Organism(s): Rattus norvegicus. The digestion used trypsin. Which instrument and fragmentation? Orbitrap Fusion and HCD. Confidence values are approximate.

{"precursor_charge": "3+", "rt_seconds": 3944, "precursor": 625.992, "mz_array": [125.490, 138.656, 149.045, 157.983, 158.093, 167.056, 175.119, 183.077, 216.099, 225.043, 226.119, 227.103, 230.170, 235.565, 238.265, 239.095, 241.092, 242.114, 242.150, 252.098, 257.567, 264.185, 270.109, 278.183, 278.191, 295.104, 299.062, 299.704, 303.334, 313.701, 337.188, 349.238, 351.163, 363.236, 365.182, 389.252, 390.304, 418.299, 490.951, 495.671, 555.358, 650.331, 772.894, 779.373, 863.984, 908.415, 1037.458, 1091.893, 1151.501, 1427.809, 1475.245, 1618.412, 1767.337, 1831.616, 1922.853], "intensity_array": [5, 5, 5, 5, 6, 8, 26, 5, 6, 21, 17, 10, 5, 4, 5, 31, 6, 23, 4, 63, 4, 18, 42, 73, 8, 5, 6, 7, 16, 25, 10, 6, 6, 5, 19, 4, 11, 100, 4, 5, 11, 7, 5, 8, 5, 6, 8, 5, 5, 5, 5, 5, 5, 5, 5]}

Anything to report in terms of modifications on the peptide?
Yes. On the peptide: a TMTpro tag on the N-terminus and carbamidomethylation on C9.

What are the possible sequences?
[TMTpro]-LHAVNEEEC[Carbamidomethyl]TTLR
Probability: 99%

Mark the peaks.
158.09 = y1-NH3; 175.12 = y1; 278.18 = b2++; 313.70 = b3++; 363.24 = b4++; 389.25 = y3; 390.30 = a1; 418.30 = b1; 555.36 = b2; 650.33 = y5; 779.37 = y6; 908.42 = y7; 1037.46 = y8; 1151.50 = y9

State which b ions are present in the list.
b1, b2, b3 and b4.

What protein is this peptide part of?
Enoyl-CoA delta isomerase 2 (Eci2, Q5XIC0), residues 357 to 369; number of other genes with the same peptide: 1.

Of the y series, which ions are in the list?
y1, y3, y5, y6, y7, y8 and y9.